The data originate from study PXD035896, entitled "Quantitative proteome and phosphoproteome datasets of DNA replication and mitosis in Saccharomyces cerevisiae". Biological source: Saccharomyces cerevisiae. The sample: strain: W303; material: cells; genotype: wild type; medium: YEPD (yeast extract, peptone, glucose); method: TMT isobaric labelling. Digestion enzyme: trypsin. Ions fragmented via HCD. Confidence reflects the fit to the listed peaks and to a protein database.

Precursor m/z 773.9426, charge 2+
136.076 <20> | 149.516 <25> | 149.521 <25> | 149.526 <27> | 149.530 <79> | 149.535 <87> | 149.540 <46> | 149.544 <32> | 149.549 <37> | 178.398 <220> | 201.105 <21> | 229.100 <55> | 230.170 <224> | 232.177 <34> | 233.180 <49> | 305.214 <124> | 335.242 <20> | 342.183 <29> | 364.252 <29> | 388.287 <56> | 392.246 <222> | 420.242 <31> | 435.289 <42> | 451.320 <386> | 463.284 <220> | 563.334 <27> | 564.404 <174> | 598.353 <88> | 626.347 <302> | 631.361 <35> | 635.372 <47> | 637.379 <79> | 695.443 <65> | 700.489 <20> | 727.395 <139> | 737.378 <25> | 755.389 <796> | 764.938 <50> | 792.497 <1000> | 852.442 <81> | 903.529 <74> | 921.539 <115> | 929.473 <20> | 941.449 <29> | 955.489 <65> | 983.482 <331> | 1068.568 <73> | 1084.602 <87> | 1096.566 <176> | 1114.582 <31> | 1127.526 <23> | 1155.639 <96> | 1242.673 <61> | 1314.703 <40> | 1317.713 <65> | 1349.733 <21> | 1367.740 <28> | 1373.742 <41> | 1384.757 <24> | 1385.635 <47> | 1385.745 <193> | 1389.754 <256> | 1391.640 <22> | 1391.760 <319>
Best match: [+304.2071]-SAYEPMIK[+304.2071]
Confidence in the match: 0.99
Calculated monoisotopic mass: 1545.8722 Da
Matched intensity: 67%
Cleavages seen: 7 of 7
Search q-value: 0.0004
From protein: Alpha-ketoglutarate dehydrogenase subunit 4, mitochondrial (YMR31, P19955)
Taxon: Saccharomyces cerevisiae
Observed mass: 1545.871 Da
Fragment assignments: 136.076: imm Y, 201.105: int PM-CO, 229.100: int PM, 305.214: tag ion, 342.183: int PMI, 364.252: a1+, 392.246: b1+, 435.289: a2+, 451.320: y1+, 463.284: b2+, 564.404: y2+, 598.353: a3+, 626.347: b3+, 695.443: y3+, 727.395: a4+, 737.378: b4-H2O+, 755.389: b4+, 764.938: p-H2O++, 792.497: y4+, 852.442: b5+, 903.529: y5-H2O+, 921.539: y5+, 955.489: a6+, 983.482: b6+, 1068.568: a7+, 1084.602: y6+, 1096.566: b7+, 1155.639: y7+